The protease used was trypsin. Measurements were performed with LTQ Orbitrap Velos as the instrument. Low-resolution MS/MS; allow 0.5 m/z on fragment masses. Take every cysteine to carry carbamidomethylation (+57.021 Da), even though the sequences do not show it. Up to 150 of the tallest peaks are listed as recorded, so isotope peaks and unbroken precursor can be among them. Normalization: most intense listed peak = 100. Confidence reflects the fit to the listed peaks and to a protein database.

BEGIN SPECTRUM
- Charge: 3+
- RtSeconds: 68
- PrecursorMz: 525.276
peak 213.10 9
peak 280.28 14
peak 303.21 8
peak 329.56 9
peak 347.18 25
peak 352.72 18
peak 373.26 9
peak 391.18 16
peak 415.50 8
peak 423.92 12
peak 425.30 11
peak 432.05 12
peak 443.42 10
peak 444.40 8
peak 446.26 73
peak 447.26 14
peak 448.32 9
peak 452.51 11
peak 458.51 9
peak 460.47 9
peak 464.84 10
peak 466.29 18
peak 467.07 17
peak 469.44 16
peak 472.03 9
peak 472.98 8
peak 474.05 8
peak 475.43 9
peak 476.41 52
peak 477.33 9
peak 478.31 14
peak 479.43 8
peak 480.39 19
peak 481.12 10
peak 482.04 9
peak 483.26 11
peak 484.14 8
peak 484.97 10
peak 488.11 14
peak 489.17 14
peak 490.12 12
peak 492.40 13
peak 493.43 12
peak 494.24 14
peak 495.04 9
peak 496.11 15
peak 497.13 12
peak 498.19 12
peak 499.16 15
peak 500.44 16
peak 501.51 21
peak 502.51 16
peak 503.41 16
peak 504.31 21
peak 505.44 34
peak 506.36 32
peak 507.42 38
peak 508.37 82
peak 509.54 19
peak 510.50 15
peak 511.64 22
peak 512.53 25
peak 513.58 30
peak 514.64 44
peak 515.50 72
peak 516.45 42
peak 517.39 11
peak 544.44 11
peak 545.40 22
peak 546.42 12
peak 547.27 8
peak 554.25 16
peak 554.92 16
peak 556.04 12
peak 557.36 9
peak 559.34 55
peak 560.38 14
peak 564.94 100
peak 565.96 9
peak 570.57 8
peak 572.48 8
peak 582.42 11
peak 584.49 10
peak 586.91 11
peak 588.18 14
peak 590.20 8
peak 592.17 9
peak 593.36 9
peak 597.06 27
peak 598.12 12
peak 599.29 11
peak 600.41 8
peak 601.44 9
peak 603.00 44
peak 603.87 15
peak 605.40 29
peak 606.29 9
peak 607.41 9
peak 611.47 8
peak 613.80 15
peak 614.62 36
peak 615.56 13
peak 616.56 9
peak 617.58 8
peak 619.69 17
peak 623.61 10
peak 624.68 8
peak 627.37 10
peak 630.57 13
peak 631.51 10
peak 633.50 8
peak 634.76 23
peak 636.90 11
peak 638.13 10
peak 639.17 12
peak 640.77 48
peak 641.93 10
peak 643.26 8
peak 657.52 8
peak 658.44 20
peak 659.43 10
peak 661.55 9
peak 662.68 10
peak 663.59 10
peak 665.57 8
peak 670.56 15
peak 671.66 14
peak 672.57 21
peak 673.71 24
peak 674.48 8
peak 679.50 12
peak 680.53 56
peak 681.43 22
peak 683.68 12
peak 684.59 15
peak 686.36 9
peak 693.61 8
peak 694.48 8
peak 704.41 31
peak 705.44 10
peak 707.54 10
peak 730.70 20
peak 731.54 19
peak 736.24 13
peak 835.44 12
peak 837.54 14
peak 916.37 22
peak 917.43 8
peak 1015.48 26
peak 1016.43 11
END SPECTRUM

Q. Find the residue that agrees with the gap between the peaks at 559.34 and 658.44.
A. The interval measures 99.10 and matches valine (V), residue mass 99.07.

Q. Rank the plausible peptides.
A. LIM(ox)GLADGEVLVDGR
Reliability: high
Alternative assignments: none found

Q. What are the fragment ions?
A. y3 at 347.18, y4 at 446.26, y5 at 559.34, y6 at 658.44, y9++ at 480.39, y11++ at 572.48, b5 at 544.44, b9 at 916.37, b10 at 1015.48, b10++ at 508.37, b11++ at 564.94, b12++ at 614.62, y4 13C at 447.26, y5 13C at 560.38, y6 13C at 659.43, b9 13C at 917.43, b10 13C at 1016.43

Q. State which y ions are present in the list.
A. y3, y4, y5, y6, y9 and y11.

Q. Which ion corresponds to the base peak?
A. m/z 564.94 represents b11++, namely the first 11 residues (LIMGLADGEVL), charge 2+.